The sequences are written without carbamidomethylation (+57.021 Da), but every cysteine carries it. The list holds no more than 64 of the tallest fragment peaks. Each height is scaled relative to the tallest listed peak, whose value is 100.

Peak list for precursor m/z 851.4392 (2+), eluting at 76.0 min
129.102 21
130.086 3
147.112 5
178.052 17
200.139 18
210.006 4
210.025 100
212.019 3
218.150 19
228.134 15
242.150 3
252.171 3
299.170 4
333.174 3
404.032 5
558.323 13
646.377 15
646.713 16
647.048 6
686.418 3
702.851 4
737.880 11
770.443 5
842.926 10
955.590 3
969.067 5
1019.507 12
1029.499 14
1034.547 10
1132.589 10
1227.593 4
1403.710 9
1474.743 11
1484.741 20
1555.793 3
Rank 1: NLAGDVIGTRTEAADAK
How sure: good, 90%
Not ruled out: none found
Calculated monoisotopic mass: 1700.8693 Da
Precursor mass error: -3.2 ppm
Share of listed intensity explained: 43%
Bonds covered: 7 of 16
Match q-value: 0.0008
Neutral mass: 1700.864 Da
Fragment ions: 129.102 y1-H2O, 130.086 y1-NH3, 147.112 y1, 200.139 a2, 218.150 y2, 228.134 b2, 242.150 int. LAG, 299.170 b3, 333.174 y3, 737.880 y15 2+, 842.926 p-NH3 2+, 1019.507 y10, 1132.589 y11, 1403.710 y14, 1474.743 y15, 1484.741 b15

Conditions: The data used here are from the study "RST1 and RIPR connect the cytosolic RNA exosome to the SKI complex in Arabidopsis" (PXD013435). Taxonomy: Arabidopsis thaliana. Sample conditions: strain: Col-0; material: flower buds. Peptides were generated by digestion with trypsin. The data come from Q Exactive.